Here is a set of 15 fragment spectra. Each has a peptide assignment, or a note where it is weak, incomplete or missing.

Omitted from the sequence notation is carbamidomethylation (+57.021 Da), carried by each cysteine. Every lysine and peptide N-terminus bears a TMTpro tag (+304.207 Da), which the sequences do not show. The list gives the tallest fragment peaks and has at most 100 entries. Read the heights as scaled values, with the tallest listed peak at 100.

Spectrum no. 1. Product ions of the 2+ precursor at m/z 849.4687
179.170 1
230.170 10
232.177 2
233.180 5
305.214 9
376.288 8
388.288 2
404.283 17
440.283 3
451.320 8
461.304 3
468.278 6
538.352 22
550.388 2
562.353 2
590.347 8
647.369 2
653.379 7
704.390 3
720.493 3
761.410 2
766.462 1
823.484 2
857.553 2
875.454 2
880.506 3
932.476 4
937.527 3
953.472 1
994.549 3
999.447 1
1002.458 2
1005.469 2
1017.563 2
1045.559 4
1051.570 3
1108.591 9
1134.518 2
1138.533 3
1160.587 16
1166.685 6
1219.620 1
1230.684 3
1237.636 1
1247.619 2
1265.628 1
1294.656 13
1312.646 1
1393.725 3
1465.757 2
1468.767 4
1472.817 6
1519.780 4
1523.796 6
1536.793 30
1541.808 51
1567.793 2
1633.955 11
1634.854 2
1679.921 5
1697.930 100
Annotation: 305.214 -> cleaved tag, 376.288 -> a1, 404.283 -> b1, 451.320 -> y1, 461.304 -> b2, 538.352 -> y2, 562.353 -> a3, 590.347 -> b3, 647.369 -> b4, 653.379 -> y3, 704.390 -> b5, 761.410 -> b6, 766.462 -> y4, 823.484 -> y5, 875.454 -> b8, 880.506 -> y6, 932.476 -> b9, 937.527 -> y7, 994.549 -> y8, 1017.563 -> a10, 1045.559 -> b10, 1051.570 -> y9, 1108.591 -> y10, 1160.587 -> b11, 1219.620 -> y11-H2O, 1237.636 -> y11, 1247.619 -> b12, 1294.656 -> y12, 1697.930 -> precursor
Putative IDs:
  VGEGGGGGGIDSK	0.99
Elemental formula: C59[13C]14H122N16[15N]4O25
Mass error: -0.7 ppm
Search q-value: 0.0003

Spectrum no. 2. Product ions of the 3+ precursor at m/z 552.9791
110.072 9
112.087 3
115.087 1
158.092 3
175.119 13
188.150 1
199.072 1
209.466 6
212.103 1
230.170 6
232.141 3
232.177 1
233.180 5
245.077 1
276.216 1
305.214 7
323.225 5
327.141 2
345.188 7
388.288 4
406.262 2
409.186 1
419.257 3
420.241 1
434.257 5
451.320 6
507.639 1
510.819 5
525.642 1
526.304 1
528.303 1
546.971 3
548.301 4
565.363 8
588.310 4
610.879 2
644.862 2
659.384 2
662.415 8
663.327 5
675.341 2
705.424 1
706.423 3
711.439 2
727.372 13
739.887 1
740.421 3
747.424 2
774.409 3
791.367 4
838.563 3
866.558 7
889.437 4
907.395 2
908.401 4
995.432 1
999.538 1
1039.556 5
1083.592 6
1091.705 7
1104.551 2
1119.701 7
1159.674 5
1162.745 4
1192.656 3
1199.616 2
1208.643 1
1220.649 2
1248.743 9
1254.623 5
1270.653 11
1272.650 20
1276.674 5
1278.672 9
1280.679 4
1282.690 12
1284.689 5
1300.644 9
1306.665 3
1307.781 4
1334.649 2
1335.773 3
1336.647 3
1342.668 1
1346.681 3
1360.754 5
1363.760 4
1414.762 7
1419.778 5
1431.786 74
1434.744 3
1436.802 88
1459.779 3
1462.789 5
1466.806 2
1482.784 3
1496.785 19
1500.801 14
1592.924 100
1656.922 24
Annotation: 112.087 -> immonium R-NH3, 158.092 -> y1-NH3, 175.119 -> y1, 305.214 -> cleaved tag, 345.188 -> y3-CH4SO, 406.262 -> a1, 409.186 -> y3, 434.257 -> b1, 510.819 -> b4++, 546.971 -> precursor-H2O+++, 659.384 -> b7-H2O++, 727.372 -> y7-CH4SO, 791.367 -> y7, 838.563 -> a2, 866.558 -> b2, 1091.705 -> a5, 1119.701 -> b5, 1159.674 -> y8-CH4SO, 1248.743 -> b6, 1307.781 -> a7, 1335.773 -> b7, 1656.922 -> precursor
Putative IDs:
  EKPGVESM[Oxidation]R	0.90
Elemental formula: C58[13C]14H123N15[15N]4O22S
Mass error: -0.4 ppm
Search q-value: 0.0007

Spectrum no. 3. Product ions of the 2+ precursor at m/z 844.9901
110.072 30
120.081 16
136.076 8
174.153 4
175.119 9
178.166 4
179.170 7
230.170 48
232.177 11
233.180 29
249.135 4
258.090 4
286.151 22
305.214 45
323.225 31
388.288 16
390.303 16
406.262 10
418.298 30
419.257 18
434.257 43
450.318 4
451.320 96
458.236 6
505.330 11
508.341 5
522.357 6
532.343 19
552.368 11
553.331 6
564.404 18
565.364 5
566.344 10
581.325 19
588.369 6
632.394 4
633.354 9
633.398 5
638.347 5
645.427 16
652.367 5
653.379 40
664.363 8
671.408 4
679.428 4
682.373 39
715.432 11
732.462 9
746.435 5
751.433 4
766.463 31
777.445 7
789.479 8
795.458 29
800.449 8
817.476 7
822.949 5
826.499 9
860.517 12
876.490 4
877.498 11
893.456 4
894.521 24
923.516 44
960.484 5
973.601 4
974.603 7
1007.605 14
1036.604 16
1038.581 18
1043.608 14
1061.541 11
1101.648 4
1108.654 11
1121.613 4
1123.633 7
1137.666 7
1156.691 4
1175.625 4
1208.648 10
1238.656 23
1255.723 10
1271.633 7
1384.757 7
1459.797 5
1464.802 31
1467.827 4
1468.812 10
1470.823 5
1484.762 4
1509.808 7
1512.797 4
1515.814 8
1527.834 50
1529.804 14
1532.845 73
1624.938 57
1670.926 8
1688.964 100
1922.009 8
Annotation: 120.081 -> immonium F, 305.214 -> cleaved tag, 406.262 -> a1, 434.257 -> b1, 451.320 -> y1, 553.331 -> a2, 566.344 -> y2, 581.325 -> b2, 653.379 -> y3, 664.363 -> b3-H2O, 682.373 -> b3, 766.463 -> y4, 777.445 -> b4-H2O, 795.458 -> b4, 877.498 -> y5-NH3, 894.521 -> y5, 923.516 -> b5, 1007.605 -> y6, 1036.604 -> b6, 1108.654 -> y7, 1123.633 -> b7, 1238.656 -> b8, 1255.723 -> y8, 1688.964 -> precursor
Putative IDs:
  EFTIQLSDK	0.99
Elemental formula: C64[13C]14H127N13[15N]4O23
Mass error: +0.9 ppm
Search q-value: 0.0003

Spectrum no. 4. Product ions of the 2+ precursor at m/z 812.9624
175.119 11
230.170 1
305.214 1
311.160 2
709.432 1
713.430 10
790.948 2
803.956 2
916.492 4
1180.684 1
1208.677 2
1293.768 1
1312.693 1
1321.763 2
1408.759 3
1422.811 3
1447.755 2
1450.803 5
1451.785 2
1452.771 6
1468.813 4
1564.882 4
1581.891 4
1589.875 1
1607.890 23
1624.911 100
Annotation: 175.119 -> y1, 305.214 -> cleaved tag, 709.432 -> b3, 803.956 -> precursor-H2O++, 916.492 -> y8, 1180.684 -> a8, 1208.677 -> b8, 1293.768 -> a9, 1321.763 -> b9, 1422.811 -> a10, 1450.803 -> b10, 1624.911 -> precursor
Putative IDs:
  TFRPSAMLIER	0.70
  TFRPAAM[Oxidation]LLER	0.20

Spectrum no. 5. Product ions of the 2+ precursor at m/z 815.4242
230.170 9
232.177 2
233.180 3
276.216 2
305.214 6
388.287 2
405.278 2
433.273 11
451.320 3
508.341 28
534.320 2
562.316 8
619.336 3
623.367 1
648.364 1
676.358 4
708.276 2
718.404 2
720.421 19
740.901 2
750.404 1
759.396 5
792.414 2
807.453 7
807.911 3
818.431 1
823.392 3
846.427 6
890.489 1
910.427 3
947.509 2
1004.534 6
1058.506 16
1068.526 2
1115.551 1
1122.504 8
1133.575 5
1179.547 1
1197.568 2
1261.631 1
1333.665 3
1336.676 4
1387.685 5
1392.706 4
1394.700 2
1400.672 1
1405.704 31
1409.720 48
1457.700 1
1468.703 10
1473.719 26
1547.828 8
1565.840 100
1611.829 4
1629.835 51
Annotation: 305.214 -> cleaved tag, 405.278 -> a1, 433.273 -> b1, 451.320 -> y1, 508.341 -> y2, 534.320 -> a2, 562.316 -> b2, 619.336 -> b3, 623.367 -> y3, 648.364 -> a4, 676.358 -> b4, 720.421 -> y4, 759.396 -> b5-CH4SO, 807.453 -> y5, 823.392 -> b5, 846.427 -> b6-CH4SO, 890.489 -> y6-CH4SO, 910.427 -> b6, 947.509 -> y7-CH4SO, 1004.534 -> y8-CH4SO, 1058.506 -> b8-CH4SO, 1068.526 -> y8, 1122.504 -> b8, 1133.575 -> y9-CH4SO, 1197.568 -> y9, 1629.835 -> precursor
Putative IDs:
  QEGGM[Oxidation]SPDGK	0.99
Elemental formula: C55[13C]14H114N14[15N]4O24S
Mass error: +0.8 ppm
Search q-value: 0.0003

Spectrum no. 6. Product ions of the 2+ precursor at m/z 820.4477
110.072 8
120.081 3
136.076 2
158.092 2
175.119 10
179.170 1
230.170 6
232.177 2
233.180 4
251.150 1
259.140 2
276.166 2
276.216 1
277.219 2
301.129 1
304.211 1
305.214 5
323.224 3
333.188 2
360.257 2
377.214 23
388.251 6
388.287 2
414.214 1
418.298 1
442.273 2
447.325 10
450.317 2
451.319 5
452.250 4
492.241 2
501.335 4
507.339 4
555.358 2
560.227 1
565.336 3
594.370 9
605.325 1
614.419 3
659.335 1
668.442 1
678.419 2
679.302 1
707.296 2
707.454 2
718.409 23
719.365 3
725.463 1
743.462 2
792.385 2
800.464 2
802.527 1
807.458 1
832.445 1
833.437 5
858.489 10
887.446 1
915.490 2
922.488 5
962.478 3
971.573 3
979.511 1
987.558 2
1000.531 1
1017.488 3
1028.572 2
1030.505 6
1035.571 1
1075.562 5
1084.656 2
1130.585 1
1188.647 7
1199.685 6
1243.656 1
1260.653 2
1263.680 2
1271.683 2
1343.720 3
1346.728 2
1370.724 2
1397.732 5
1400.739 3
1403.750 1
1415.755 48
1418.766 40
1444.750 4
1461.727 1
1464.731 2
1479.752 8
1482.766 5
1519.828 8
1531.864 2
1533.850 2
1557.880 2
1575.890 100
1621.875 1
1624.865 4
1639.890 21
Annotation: 158.092 -> y1-NH3, 175.119 -> y1, 259.140 -> y2-NH3, 276.166 -> y2, 305.214 -> cleaved tag, 377.214 -> y3, 452.250 -> b1, 492.241 -> y4, 501.335 -> b2-CH4SO, 565.336 -> b2, 605.325 -> y5, 614.419 -> b3-CH4SO, 678.419 -> b3, 718.409 -> y6, 743.462 -> b4-CH4SO, 807.458 -> b4, 833.437 -> y7, 858.489 -> b5-CH4SO, 922.488 -> b5, 962.478 -> y8, 971.573 -> b6-CH4SO, 1035.571 -> b6, 1075.562 -> y9, 1084.656 -> b7-CH4SO, 1188.647 -> y10, 1199.685 -> b8-CH4SO, 1263.680 -> b8, 1346.728 -> b9-H2O, 1639.890 -> precursor
Putative IDs:
  M[Oxidation]IIEDLLDTTR	0.99
Elemental formula: C64[13C]7H123N15[15N]2O24S
Mass error: -0.9 ppm
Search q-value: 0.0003

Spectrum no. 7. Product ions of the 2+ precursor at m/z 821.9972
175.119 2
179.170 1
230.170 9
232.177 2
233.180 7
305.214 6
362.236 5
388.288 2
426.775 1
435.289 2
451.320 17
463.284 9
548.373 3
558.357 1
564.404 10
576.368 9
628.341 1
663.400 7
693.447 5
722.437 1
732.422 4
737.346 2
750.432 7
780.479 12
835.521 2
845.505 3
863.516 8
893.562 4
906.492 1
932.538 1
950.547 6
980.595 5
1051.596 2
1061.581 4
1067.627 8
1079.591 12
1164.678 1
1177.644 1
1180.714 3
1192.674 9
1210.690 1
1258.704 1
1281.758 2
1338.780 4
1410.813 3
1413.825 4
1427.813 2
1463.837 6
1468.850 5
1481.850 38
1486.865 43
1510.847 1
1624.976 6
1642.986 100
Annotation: 305.214 -> cleaved tag, 362.236 -> b1, 435.289 -> a2, 451.320 -> y1, 463.284 -> b2, 548.373 -> a3, 558.357 -> b3-H2O, 564.404 -> y2, 576.368 -> b3, 663.400 -> b4, 693.447 -> y3, 722.437 -> a5, 732.422 -> b5-H2O, 750.432 -> b5, 780.479 -> y4, 835.521 -> a6, 845.505 -> b6-H2O, 863.516 -> b6, 893.562 -> y5, 932.538 -> b7-H2O, 950.547 -> b7, 980.595 -> y6, 1051.596 -> a8, 1061.581 -> b8-H2O, 1067.627 -> y7, 1079.591 -> b8, 1164.678 -> a9, 1180.714 -> y8, 1192.674 -> b9, 1281.758 -> y9, 1642.986 -> precursor
Putative IDs:
  GTISSLSELK	0.99
Elemental formula: C60[13C]14H129N13[15N]4O23
Mass error: +0.0 ppm
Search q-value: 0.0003

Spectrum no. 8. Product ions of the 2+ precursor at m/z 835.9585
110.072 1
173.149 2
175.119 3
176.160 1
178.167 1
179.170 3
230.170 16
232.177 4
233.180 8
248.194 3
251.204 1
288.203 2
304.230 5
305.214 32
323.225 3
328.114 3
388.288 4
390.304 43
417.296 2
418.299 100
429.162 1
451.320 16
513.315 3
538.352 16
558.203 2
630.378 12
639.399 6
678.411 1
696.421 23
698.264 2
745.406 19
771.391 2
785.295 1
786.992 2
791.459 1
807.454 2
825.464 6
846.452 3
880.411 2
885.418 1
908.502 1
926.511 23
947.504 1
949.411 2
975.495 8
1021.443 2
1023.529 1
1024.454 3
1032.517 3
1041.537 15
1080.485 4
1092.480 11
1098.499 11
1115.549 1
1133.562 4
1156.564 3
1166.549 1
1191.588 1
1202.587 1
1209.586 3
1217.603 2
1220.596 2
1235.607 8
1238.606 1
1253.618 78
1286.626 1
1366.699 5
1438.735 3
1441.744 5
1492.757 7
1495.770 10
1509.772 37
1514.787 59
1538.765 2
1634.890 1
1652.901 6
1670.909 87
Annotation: 305.214 -> cleaved tag, 328.114 -> internal PDD, 390.304 -> a1, 418.299 -> b1, 429.162 -> internal PDDT, 451.320 -> y1, 538.352 -> y2, 558.203 -> internal PDDTE, 630.378 -> b3, 639.399 -> y3, 678.411 -> y4-H2O, 696.421 -> y4, 745.406 -> b4, 807.454 -> y5-H2O, 825.464 -> y5, 846.452 -> b5, 908.502 -> y6-H2O, 926.511 -> y6, 947.504 -> a6, 975.495 -> b6, 1023.529 -> y7-H2O, 1032.517 -> b7, 1041.537 -> y7, 1115.549 -> b8-H2O, 1133.562 -> b8, 1156.564 -> y8, 1202.587 -> b9-H2O, 1220.596 -> b9, 1235.607 -> y9-H2O, 1253.618 -> y9, 1670.909 -> precursor
Putative IDs:
  LPDDTEGTSK	0.99
Elemental formula: C59[13C]14H121N13[15N]4O26
Mass error: +0.3 ppm
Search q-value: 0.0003

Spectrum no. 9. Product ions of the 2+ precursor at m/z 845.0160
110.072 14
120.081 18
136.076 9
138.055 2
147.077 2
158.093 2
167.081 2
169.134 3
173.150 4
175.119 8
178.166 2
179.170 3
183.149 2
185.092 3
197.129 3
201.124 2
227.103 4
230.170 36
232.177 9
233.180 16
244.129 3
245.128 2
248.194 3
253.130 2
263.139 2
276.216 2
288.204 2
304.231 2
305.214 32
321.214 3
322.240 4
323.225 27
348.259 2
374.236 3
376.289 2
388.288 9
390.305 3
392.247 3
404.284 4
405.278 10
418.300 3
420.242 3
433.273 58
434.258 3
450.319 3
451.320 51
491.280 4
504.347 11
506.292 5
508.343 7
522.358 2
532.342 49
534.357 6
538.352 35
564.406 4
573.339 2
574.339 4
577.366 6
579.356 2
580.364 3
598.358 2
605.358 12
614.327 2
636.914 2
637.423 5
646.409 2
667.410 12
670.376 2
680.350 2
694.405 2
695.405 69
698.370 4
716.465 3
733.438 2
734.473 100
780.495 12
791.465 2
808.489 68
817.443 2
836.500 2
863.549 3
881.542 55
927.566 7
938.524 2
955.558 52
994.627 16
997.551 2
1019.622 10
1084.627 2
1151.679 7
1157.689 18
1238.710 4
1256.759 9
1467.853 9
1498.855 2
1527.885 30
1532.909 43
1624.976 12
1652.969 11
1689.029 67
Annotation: 120.081 -> immonium F, 136.076 -> immonium Y, 169.134 -> internal PV-CO, 197.129 -> internal PV, 245.128 -> internal FP, 263.139 -> internal VY, 305.214 -> cleaved tag, 405.278 -> a1, 433.273 -> b1, 451.320 -> y1, 504.347 -> a2, 532.342 -> b2, 538.352 -> y2, 637.423 -> y3, 667.410 -> a3, 695.405 -> b3, 716.465 -> y4-H2O, 734.473 -> y4, 780.495 -> a4, 791.465 -> b4-NH3, 808.489 -> b4, 836.500 -> precursor-NH3++, 881.542 -> y5, 927.566 -> a5, 938.524 -> b5-NH3, 955.558 -> b5, 994.627 -> y6, 1151.679 -> b7, 1157.689 -> y7, 1238.710 -> b8, 1256.759 -> y8, 1689.029 -> precursor
Putative IDs:
  QVYIFPVSK	0.99
Elemental formula: C69[13C]14H131N13[15N]4O19
Mass error: +1.0 ppm
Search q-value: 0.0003

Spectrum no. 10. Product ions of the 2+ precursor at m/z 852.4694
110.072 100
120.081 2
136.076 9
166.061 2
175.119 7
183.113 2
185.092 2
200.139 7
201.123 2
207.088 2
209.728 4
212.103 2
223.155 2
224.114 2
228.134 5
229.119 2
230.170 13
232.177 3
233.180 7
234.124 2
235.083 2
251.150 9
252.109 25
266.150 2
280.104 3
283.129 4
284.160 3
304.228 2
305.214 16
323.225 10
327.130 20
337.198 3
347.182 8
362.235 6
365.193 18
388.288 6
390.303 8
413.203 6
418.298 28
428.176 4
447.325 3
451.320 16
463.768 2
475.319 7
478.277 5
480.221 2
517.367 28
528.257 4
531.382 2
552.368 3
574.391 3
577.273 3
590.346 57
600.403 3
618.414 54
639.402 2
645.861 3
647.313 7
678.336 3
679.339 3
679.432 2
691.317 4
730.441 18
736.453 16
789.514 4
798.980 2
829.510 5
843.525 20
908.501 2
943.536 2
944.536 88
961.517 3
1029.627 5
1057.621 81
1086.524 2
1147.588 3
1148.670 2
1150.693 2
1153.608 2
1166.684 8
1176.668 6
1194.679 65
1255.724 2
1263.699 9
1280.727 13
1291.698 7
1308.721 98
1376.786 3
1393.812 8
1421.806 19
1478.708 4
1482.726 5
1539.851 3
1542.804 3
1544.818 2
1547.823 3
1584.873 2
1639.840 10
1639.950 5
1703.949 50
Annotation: 110.072 -> immonium H, 136.076 -> immonium Y, 183.113 -> internal VT-H2O, 200.139 -> internal NI-CO, 201.123 -> internal VT, 212.103 -> internal PN, 223.155 -> internal IH-CO, 224.114 -> internal HN-CO, 228.134 -> internal NI, 229.119 -> internal DI, 251.150 -> internal IH, 252.109 -> internal HN, 283.129 -> y2, 305.214 -> cleaved tag, 327.130 -> internal PND, 365.193 -> internal IHN, 390.303 -> a1, 418.298 -> b1, 428.176 -> internal TPND, 478.277 -> internal IHNI, 480.221 -> internal NDIH, 517.367 -> b2, 528.257 -> internal HNIY, 577.273 -> internal PNDIH, 600.403 -> b3-H2O, 618.414 -> b3, 645.861 -> b9-H2O++, 647.313 -> y5, 691.317 -> internal PNDIHN, 829.510 -> b5, 944.536 -> b6, 1029.627 -> a7, 1057.621 -> b7, 1086.524 -> y9, 1166.684 -> a8, 1176.668 -> b8-H2O, 1194.679 -> b8, 1280.727 -> a9, 1291.698 -> b9-NH3, 1308.721 -> b9, 1393.812 -> a10, 1421.806 -> b10, 1584.873 -> b11
Putative IDs:
  LVTPNDIHNIYT	0.99
Elemental formula: C71[13C]7H123N17[15N]2O23
Mass error: +1.6 ppm
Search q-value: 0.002

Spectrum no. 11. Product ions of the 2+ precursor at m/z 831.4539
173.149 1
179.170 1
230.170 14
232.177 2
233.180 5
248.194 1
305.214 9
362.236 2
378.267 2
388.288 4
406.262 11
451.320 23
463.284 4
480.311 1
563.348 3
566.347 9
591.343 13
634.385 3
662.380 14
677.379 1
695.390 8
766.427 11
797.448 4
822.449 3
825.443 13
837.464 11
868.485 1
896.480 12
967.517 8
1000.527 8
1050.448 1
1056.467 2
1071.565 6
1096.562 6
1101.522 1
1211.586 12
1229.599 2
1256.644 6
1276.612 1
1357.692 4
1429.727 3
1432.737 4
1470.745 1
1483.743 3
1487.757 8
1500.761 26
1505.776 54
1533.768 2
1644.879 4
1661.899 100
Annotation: 305.214 -> cleaved tag, 378.267 -> a1, 406.262 -> b1, 451.320 -> y1, 463.284 -> b2, 563.348 -> a3, 566.347 -> y2, 591.343 -> b3, 634.385 -> a4, 662.380 -> b4, 677.379 -> y3-H2O, 695.390 -> y3, 766.427 -> y4, 797.448 -> a5, 822.449 -> precursor-H2O++, 825.443 -> b5, 837.464 -> y5, 868.485 -> a6, 896.480 -> b6, 967.517 -> b7, 1000.527 -> y6, 1071.565 -> y7, 1096.562 -> b8, 1211.586 -> b9, 1256.644 -> y9, 1661.899 -> precursor
Putative IDs:
  TGQAYAAEDK	0.99
Elemental formula: C60[13C]14H118N14[15N]4O24
Mass error: +0.9 ppm
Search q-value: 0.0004

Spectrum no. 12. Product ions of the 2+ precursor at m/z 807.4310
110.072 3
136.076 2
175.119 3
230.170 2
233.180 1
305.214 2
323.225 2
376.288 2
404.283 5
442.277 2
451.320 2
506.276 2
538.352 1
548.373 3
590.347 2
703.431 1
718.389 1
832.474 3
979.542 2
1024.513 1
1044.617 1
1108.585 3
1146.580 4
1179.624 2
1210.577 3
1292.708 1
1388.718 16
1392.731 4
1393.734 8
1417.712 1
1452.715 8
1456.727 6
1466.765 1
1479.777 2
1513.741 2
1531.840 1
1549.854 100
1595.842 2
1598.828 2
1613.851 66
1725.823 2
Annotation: 175.119 -> y1, 305.214 -> cleaved tag, 376.288 -> a1, 404.283 -> b1, 442.277 -> y4-CH4SO, 506.276 -> y4, 590.347 -> b3, 703.431 -> b4, 718.389 -> y6-CH4SO, 832.474 -> b5, 979.542 -> b6, 1024.513 -> y8, 1108.585 -> b7, 1146.580 -> y10-CH4SO, 1179.624 -> b8, 1210.577 -> y10, 1292.708 -> b9, 1613.851 -> precursor
Putative IDs:
  VGELEFEALM[Oxidation]R	0.90
Elemental formula: C65[13C]7H117N15[15N]2O22S
Mass error: +1.2 ppm
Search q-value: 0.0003

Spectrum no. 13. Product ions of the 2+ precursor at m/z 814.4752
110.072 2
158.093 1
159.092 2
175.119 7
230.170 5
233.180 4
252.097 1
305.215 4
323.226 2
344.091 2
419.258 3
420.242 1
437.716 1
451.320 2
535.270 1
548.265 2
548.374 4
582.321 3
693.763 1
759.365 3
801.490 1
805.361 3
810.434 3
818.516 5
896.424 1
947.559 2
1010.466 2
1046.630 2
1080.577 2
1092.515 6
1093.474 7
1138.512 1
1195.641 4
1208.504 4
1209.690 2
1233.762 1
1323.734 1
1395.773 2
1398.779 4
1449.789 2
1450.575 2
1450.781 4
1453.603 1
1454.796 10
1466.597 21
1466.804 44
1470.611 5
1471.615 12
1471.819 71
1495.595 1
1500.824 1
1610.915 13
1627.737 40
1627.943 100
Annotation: 305.215 -> cleaved tag, 419.258 -> b1, 451.320 -> y1, 548.374 -> y2, 582.321 -> b2, 801.490 -> y4-NH3, 810.434 -> b4, 818.516 -> y4, 947.559 -> y5, 1046.630 -> y6, 1080.577 -> b6, 1209.690 -> y7, 1627.943 -> precursor
Putative IDs:
  NYVENRPK	0.90
Elemental formula: C60[13C]14H120N16[15N]4O20
Mass error: +1.2 ppm
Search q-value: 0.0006

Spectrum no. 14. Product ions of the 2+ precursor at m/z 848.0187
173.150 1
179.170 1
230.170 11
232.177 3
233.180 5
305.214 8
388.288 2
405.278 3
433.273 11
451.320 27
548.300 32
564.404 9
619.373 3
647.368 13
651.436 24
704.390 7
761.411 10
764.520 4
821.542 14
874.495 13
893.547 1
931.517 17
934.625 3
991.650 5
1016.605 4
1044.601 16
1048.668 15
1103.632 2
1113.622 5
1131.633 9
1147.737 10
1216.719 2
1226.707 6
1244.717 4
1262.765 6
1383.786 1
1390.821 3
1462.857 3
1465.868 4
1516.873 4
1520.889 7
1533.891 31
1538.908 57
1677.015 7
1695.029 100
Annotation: 305.214 -> cleaved tag, 405.278 -> a1, 433.273 -> b1, 451.320 -> y1, 548.300 -> b2, 564.404 -> y2, 619.373 -> a3, 647.368 -> b3, 651.436 -> y3, 704.390 -> b4, 761.411 -> b5, 764.520 -> y4, 821.542 -> y5, 874.495 -> b6, 931.517 -> b7, 934.625 -> y6, 991.650 -> y7, 1016.605 -> a8, 1044.601 -> b8, 1048.668 -> y8, 1103.632 -> a9, 1113.622 -> b9-H2O, 1131.633 -> b9, 1147.737 -> y9, 1216.719 -> a10, 1226.707 -> b10-H2O, 1244.717 -> b10, 1262.765 -> y10, 1695.029 -> precursor
Putative IDs:
  QDVGGLGISIK	0.99
Elemental formula: C63[13C]14H133N15[15N]4O22
Mass error: +0.3 ppm
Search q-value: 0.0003

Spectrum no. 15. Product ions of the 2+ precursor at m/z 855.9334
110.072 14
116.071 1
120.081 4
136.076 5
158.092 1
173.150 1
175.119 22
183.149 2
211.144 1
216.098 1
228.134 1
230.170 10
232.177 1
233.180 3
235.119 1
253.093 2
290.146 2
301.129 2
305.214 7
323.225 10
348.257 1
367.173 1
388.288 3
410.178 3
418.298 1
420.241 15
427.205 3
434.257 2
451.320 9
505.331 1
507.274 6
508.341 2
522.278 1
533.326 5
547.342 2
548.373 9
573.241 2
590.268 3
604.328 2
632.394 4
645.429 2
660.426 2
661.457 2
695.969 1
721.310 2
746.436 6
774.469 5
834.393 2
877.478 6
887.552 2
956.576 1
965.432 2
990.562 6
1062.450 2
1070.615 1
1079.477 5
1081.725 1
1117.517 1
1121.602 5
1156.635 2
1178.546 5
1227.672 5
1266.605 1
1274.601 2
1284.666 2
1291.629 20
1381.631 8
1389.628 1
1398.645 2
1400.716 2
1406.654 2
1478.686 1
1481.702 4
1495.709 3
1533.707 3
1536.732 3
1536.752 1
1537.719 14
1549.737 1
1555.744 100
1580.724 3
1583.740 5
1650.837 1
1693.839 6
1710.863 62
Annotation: 110.072 -> immonium H, 136.076 -> immonium Y, 158.092 -> y1-NH3, 175.119 -> y1, 290.146 -> y2, 305.214 -> cleaved tag, 410.178 -> y3-NH3, 420.241 -> b1, 427.205 -> y3, 505.331 -> a2, 533.326 -> b2, 573.241 -> y4-NH3, 590.268 -> y4, 632.394 -> b3, 721.310 -> y5, 746.436 -> b4, 834.393 -> y6, 877.478 -> b5, 965.432 -> y7, 990.562 -> b6, 1062.450 -> y8-NH3, 1079.477 -> y8, 1121.602 -> b7, 1178.546 -> y9, 1274.601 -> y10-NH3, 1284.666 -> b8, 1291.629 -> y10, 1536.752 -> b10, 1710.863 -> precursor
Putative IDs:
  DIVNMLMYHDR	0.99
Elemental formula: C68[13C]7H120N18[15N]2O21S2
Mass error: -1.8 ppm
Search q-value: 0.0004

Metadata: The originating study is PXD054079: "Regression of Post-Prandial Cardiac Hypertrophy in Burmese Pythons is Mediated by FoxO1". The specimen is from Python bivittatus. Digestion enzyme: trypsin. The mass spectrometer used for acquisition was Q Exactive HF-X. Charge deconvolution was applied to those fragments whose charge was readable.